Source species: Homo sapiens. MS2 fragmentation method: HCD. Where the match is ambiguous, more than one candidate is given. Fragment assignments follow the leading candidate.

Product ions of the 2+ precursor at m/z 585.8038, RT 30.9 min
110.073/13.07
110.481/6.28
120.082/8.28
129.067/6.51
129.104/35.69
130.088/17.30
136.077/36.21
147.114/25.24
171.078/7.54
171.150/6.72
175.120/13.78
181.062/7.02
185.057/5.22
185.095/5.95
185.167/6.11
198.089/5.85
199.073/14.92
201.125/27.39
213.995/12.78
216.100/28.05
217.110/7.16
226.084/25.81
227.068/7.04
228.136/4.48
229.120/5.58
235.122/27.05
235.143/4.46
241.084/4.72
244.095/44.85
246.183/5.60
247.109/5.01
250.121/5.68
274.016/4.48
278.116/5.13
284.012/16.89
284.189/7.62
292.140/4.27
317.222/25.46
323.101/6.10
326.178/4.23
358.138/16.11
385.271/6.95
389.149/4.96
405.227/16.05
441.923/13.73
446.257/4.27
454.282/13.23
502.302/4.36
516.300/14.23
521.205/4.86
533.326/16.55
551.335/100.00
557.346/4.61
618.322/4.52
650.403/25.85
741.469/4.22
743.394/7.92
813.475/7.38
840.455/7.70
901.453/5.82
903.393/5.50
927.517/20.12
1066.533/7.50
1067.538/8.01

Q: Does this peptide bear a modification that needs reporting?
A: No, none.

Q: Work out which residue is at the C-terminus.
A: K = lysine.

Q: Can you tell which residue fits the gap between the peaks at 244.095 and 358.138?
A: The residue mass of asparagine (N) is 114.043, which matches the gap of 114.043.

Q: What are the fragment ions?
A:
| m/z | ion |
|---|---|
| 147.114 | y1 |
| 317.222 | y3 |
| 454.282 | y4 |
| 551.335 | y5 |
| 650.403 | y6 |
| 813.475 | y7 |
| 927.517 | y8 |
| 244.095 | b2 |
| 358.138 | b3 |
| 521.205 | b4 |
| 129.104 | y1-18 |
| 130.088 | y1-17 |
| 226.084 | b2-18 |
| 227.068 | b2-17 |
| 216.100 | a2 |
| 235.122 | int PH |
| 250.121 | int NY-28 |
| 278.116 | int NY |
| 405.227 | int PHGL |
| 110.073 | immonium H |
| 136.077 | immonium Y |

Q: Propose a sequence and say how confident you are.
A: NENYVPHGLK 99%